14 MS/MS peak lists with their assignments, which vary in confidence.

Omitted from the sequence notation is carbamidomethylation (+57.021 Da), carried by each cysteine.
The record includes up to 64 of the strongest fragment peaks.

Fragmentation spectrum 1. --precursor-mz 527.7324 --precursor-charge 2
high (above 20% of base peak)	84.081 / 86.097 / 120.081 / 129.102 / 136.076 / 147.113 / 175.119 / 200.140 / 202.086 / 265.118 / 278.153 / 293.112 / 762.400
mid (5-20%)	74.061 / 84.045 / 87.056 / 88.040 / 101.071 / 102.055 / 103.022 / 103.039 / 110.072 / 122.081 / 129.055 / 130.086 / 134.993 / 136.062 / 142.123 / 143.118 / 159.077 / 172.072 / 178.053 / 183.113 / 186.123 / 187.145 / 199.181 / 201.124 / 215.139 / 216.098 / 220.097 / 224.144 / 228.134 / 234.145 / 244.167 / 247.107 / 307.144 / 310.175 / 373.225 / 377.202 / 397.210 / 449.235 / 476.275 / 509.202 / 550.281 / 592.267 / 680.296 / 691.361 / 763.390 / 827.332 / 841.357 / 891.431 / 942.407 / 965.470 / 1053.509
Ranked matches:
1. NLM[Oxidation]TEGDMK (95%)
PTMs: oxidation on M3
Peaks accounted for: 147.11 is y1, 278.15 is y2, 680.30 is y6, 827.33 is y7, 228.13 is b2, 129.10 is y1-H2O, 130.09 is y1-NH3, 87.06 is a1, 200.14 is a2, 74.06 is T immonium, 84.05 is E-H2O immonium, 84.08 is K-NH3 immonium, 86.10 is L/I immonium, 88.04 is D immonium, 102.06 is E immonium

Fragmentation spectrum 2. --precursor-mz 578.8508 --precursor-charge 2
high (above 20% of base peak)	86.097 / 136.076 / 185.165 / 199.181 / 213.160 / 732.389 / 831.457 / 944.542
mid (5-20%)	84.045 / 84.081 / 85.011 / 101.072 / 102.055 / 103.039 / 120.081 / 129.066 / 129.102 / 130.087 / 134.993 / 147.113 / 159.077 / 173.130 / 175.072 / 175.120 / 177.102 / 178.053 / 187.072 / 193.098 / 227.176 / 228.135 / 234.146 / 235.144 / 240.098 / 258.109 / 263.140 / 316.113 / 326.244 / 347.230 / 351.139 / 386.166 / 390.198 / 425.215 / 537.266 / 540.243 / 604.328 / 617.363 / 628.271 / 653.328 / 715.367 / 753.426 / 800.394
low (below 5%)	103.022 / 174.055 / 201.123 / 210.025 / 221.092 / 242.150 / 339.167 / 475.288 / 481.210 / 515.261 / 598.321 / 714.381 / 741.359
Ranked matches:
1. VILVQEQLSK (99%)
PTMs: none
Peaks accounted for: 147.11 is y1, 234.15 is y2, 347.23 is y3, 475.29 is y4, 604.33 is y5, 732.39 is y6, 831.46 is y7, 944.54 is y8, 213.16 is b2, 326.24 is b3, 129.10 is y1-H2O, 130.09 is y1-NH3, 714.38 is y6-H2O, 715.37 is y6-NH3, 185.17 is a2, 173.13 is int. LS-CO, 199.18 is int. IL-CO, 201.12 is int. LS, 227.18 is int. IL, 228.14 is int. VQ, 240.10 is int. QE-H2O, 242.15 is int. QL, 258.11 is int. QE, 386.17 is int. QEQ, 84.05 is E-H2O immonium, 84.08 is K-NH3 immonium, 86.10 is L/I immonium, 101.07 is Q immonium, 102.06 is E immonium

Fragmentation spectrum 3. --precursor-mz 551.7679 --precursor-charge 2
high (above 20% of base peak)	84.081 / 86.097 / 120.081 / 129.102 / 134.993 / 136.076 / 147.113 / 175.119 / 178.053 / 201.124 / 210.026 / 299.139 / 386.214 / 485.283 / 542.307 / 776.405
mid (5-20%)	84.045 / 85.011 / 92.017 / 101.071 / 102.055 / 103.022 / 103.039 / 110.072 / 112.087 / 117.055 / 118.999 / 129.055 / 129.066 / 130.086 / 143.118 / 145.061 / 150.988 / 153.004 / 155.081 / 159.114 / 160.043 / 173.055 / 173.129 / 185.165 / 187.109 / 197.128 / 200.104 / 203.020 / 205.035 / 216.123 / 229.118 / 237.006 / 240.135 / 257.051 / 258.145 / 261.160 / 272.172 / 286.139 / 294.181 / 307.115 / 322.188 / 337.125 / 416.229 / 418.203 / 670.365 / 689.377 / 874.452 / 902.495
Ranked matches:
1. YYSGFNVPR (70%)
2. anything else (30%)
Peaks accounted for: 175.12 is y1, 272.17 is y2, 485.28 is y4, 689.38 is y6, 776.41 is y7, 299.14 is a2, 112.09 is R-NH3 immonium, 120.08 is F immonium, 136.08 is Y immonium

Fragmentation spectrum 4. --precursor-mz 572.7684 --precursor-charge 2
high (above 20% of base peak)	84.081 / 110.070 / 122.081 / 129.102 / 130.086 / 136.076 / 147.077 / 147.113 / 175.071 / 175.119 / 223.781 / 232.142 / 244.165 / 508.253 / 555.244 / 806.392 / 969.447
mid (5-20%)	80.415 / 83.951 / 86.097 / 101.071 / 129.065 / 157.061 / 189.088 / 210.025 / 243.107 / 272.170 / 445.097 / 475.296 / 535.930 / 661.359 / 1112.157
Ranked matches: no peptide assigned

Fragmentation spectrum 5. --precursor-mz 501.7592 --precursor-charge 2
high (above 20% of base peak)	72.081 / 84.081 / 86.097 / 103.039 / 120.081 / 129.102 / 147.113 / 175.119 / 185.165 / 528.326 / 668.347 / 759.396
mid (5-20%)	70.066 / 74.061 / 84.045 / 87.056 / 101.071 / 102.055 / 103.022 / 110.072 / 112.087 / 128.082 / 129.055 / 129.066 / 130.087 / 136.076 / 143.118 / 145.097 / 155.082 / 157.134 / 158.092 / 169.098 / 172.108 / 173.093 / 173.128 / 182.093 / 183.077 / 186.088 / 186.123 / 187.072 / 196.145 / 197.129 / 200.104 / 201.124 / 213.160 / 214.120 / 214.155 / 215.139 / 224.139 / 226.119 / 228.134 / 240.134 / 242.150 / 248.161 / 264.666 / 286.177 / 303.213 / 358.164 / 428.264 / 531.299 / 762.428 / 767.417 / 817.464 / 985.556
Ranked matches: not identified

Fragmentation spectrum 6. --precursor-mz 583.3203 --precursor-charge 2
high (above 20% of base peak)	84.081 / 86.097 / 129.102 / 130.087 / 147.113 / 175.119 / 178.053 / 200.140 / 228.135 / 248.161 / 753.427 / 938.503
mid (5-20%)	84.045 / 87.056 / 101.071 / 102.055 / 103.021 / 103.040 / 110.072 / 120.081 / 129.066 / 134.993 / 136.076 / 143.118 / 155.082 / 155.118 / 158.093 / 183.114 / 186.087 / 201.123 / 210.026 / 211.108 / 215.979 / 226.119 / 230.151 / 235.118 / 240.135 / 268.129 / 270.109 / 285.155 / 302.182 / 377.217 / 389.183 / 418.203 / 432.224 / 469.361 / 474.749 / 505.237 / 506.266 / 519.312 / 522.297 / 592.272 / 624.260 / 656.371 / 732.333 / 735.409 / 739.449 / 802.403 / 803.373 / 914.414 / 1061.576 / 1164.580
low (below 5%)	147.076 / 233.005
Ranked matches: no reliable match

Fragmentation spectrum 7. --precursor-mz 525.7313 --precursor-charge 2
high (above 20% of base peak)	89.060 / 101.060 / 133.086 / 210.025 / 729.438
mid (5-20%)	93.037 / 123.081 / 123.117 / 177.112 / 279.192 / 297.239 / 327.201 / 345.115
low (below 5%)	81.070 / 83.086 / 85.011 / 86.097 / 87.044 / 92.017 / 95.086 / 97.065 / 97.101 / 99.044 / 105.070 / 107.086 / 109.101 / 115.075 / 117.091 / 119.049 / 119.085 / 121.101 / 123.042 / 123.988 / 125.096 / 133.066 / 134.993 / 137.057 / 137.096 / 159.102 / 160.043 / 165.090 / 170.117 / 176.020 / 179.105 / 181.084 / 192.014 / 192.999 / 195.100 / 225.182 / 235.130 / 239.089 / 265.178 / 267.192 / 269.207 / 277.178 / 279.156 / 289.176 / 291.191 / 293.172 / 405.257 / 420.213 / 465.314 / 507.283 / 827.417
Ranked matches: no confident match

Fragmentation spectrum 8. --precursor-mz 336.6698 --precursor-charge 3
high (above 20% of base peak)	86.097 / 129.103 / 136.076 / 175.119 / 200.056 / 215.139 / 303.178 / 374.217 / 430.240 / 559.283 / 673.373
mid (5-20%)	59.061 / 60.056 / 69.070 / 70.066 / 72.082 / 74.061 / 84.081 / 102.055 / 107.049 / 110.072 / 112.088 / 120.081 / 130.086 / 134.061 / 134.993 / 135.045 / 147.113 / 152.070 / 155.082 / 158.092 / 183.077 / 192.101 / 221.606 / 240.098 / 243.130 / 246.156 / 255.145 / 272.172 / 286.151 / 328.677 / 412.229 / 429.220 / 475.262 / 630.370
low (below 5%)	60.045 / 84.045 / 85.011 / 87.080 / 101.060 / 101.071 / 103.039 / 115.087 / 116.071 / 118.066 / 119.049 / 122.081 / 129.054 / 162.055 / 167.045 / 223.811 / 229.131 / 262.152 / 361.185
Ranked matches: no peptide assigned

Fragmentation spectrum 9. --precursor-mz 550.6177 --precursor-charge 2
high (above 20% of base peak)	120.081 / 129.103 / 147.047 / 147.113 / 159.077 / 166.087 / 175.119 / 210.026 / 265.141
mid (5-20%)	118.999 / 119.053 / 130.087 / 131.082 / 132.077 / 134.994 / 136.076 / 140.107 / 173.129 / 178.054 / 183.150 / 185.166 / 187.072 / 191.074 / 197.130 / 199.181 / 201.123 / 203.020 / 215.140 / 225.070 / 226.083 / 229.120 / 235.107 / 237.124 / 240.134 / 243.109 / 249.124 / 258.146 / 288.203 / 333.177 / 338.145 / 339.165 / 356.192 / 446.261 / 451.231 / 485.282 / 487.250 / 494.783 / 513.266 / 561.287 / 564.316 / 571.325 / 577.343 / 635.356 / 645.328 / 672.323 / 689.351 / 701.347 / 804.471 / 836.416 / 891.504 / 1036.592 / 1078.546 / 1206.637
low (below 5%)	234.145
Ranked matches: no confident match

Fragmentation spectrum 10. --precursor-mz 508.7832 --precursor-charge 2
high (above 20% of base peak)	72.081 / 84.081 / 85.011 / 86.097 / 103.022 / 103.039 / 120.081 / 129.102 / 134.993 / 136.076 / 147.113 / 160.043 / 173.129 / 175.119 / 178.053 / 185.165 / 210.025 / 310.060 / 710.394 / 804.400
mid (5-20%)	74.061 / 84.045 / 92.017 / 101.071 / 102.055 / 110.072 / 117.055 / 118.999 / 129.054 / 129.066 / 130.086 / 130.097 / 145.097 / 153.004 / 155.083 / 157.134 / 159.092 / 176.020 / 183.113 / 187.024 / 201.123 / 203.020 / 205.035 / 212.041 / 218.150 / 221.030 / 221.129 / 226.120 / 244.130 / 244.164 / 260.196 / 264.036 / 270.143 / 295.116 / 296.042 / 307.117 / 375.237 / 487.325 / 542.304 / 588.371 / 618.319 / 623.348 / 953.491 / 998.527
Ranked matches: no reliable match

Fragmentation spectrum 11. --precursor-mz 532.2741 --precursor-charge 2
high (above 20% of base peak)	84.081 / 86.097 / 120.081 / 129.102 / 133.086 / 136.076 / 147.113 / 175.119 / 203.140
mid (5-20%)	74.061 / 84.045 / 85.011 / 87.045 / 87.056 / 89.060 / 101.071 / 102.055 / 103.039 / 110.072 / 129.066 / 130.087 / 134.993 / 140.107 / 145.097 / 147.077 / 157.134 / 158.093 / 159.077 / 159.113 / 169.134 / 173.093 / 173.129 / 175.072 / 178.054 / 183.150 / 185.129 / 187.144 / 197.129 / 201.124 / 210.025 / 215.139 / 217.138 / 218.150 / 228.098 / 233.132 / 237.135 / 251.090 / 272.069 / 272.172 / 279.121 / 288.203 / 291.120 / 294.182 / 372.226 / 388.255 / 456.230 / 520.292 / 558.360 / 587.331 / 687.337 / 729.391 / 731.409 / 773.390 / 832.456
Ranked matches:
1. TMIMNNALR (45%)
2. QTQGGAMNKK with an M+1 precursor (10%)
3. anything else (45%)
More than one peptide fits the precursor and some of the fragments.
Peaks accounted for under the best match: 175.12 is y1, 288.20 is y2, 587.33 is y5, 158.09 is y1-NH3, 74.06 is a1, 86.10 is L/I immonium, 87.06 is N immonium

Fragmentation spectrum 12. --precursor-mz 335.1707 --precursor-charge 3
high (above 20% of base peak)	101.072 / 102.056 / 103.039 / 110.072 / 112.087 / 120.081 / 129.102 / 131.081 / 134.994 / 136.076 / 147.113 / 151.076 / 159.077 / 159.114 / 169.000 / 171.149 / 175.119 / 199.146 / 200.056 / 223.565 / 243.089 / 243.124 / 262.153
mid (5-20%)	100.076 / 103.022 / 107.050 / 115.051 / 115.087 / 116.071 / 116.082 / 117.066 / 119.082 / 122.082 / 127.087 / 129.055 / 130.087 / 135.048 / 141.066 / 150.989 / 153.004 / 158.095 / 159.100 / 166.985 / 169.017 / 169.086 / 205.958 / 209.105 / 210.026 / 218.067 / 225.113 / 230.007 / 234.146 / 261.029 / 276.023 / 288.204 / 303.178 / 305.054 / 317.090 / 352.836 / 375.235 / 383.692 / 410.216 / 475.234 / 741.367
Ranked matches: not identified

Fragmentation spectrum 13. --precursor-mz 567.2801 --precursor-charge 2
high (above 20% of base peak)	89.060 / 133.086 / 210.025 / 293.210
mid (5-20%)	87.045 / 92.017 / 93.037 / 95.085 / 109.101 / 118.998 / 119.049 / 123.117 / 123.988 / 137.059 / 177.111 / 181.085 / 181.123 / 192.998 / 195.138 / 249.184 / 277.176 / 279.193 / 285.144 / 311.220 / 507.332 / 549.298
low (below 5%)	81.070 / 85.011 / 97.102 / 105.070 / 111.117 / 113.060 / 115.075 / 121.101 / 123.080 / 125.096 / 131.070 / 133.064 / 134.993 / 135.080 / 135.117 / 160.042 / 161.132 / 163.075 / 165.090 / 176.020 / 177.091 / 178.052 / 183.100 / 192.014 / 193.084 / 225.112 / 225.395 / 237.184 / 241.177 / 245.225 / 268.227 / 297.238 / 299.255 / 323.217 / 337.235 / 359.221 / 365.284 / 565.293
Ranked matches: no reliable match

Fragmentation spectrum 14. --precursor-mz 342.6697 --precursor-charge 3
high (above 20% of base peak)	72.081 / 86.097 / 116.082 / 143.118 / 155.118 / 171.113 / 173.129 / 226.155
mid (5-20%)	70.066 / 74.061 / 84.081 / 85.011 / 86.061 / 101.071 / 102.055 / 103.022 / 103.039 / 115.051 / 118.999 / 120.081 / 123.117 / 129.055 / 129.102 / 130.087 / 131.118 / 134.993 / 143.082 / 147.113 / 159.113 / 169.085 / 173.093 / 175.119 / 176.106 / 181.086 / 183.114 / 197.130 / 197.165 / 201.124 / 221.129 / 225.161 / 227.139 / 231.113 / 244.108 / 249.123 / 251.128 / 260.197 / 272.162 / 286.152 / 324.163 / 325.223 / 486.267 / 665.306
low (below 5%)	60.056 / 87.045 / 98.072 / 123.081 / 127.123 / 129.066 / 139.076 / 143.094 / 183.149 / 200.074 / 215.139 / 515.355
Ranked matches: no reliable match

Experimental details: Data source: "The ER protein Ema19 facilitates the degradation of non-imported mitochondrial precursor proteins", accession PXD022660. Species listed for the study: Chlamydomonas reinhardtii and Saccharomyces cerevisiae. The study asks how the ER membrane protein Ema19 affects the fate of mitochondrial precursor proteins that fail to be imported in yeast. The digest was prepared with trypsin. Note that the instrument was Q Exactive HF. Where isotope peaks gave a fragment's charge, it was converted to its singly charged m/z.